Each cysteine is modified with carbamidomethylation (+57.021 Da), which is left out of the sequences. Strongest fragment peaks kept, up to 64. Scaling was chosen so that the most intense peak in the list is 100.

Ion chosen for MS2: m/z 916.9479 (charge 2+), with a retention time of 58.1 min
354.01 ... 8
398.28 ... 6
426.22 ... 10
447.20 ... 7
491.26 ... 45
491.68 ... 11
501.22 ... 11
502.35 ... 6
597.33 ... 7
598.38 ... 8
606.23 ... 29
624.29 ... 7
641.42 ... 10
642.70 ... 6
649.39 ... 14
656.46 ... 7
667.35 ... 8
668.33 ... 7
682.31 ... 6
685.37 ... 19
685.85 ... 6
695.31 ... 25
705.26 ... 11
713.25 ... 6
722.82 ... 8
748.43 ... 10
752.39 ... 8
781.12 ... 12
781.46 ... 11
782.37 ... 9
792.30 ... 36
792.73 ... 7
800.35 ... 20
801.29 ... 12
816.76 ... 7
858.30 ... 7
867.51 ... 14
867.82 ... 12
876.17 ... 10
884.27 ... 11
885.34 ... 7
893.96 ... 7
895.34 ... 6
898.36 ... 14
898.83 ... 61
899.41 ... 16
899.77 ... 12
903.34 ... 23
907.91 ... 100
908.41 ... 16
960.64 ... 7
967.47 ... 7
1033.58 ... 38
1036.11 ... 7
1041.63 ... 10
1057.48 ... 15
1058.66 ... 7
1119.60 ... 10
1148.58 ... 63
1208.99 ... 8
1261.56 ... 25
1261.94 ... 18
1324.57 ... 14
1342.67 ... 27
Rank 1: EAAGDKLDLQSVDTASGR [confident, 99%]
Modifications: none | Elemental formula: C74H125N23O31 | Calculated mass: 1831.8912 Da | Precursor mass error: -5.4 ppm | Intensity explained: 51% | Bonds covered: 9 of 17 | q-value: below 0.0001 | Source protein: Plant heme peroxidase family profile domain-containing protein (AB1Y20_009049, A0AB34K399) | Measured neutral mass: 1831.881 Da | Stretches of unproven order: E1-A3, G4-D5, L9-Q10, T14-R18
Annotated peaks: 426.22 is b5-H2O; 491.26 is y5; 606.23 is y6; 667.35 is b7-H2O; 685.37 is b7; 695.31 is y13(2+); 705.26 is y7; 781.46 is y15(2+); 792.30 is y8; 800.35 is b8; 801.29 is b8 iso1; 895.34 is b9-H2O; 907.91 is prec-H2O(2+); 1033.58 is y10; 1041.63 is b10; 1148.58 is y11; 1261.56 is y12; 1324.57 is b13-H2O; 1342.67 is b13

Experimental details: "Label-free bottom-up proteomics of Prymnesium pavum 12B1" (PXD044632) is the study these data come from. Sample organism: Prymnesium parvum. Sample conditions: strain: 12B1; material: lyophilized cell pellet; extract: tryptic peptides (urea/SDS lysate). Protein digestion was performed with trypsin. Which instrument and fragmentation? Orbitrap Fusion and CID. Fragment m/z values are accurate only to about 0.5.